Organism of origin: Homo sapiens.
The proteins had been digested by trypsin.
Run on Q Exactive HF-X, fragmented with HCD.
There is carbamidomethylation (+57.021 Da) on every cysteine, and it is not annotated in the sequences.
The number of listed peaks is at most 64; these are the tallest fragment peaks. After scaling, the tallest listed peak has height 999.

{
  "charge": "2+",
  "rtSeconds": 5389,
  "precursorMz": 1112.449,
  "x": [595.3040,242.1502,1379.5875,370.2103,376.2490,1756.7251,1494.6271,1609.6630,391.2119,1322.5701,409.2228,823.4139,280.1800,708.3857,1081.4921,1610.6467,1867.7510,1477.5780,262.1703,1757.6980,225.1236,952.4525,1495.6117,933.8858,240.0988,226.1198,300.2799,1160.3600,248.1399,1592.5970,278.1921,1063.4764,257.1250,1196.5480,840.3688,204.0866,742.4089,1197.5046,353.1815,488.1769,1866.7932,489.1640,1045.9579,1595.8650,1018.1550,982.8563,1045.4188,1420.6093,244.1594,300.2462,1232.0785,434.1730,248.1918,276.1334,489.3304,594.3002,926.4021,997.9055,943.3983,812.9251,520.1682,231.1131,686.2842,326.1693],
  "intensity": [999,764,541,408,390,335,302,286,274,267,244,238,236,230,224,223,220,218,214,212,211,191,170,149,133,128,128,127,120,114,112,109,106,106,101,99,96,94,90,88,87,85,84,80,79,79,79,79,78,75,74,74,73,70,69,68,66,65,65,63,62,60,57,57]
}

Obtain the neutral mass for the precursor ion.
2222.883 Da. Working: subtract the proton mass 1.00728 from the m/z, then multiply by 2.

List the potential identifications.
{"IQQFDDGGS[+79.9663]DEEDIWEEK[+4.0251]": "99%"}

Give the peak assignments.
280.1800 (y2 +EK[+4.0251]); 409.2228 (y3 +E); 595.3040 (y4 +W); 708.3857 (y5 +I); 823.4139 (y6 +D); 952.4525 (y7 +E); 1081.4921 (y8 +E); 1477.5780 (y12); 1592.5970 (y13 +D); 242.1502 (b2 +IQ); 370.2103 (b3 +Q); 262.1703 (y2-18); 391.2119 (y3-18); 1322.5701 (y11-98); 1379.5875 (y12-98); 1494.6271 (y13-98); 1609.6630 (y14-98); 1756.7251 (y15-98); 225.1236 (b2-17); 353.1815 (b3-17); 1045.4188 (b10-98); 1063.4764 (precursor-98^2+); 248.1399 (int(QF-28)); 257.1250 (int(QQ)); 276.1334 (int(QF))

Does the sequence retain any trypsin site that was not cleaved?
No, none.

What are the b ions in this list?
b2 and b3.

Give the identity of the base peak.
The identity of the m/z 595.3040 peak is y4: the last 4 residues (WEEK), charge 1+.